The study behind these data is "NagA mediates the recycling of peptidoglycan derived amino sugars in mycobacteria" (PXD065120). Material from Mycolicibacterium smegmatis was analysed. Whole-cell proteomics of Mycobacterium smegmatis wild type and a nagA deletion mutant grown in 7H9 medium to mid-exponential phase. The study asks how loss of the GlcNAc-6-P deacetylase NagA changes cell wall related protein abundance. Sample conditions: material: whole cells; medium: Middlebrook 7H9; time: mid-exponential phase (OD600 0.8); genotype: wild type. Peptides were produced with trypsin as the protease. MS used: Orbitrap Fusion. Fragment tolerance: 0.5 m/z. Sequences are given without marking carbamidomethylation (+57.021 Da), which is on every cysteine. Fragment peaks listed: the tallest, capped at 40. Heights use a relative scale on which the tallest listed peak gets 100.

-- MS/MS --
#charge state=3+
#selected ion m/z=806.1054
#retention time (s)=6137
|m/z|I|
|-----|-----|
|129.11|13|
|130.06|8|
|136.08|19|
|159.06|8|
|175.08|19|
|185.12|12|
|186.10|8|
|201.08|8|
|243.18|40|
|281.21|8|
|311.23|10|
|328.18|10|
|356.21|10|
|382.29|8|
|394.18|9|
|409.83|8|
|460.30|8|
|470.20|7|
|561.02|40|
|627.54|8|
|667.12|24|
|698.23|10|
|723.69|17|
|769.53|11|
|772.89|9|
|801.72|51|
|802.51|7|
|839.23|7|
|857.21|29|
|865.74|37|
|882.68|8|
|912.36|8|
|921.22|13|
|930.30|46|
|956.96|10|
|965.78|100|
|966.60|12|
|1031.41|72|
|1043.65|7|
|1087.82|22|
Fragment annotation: 175.08 [y1], 561.02 [y9++], 667.12 [y11++], 723.69 [y12++], 772.89 [y13++], 801.72 [y14++], 865.74 [y15++], 930.30 [y16++], 965.78 [y17++], 1031.41 [y18++], 1087.82 [y19++], 243.18 [b3], 356.21 [b4], 698.23 [b14++], 1043.65 [b20++], 627.54 [y5-NH3], 470.20 [b5-NH3], 328.18 [a4], 136.08 [imm. Y]
Interpretation: GGQLMAEQGVLPDVLYTSLLRR
P(correct): 0.99
PTMs: none
Calculated mass: 2415.2944 Da
Precursor error: -0.0 ppm
Backbone bonds with an ion: 13 of 21
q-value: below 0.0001
Observed mass: 2415.294 Da
Stretches of unproven order: G1-Q3, P12-D13, L15-L20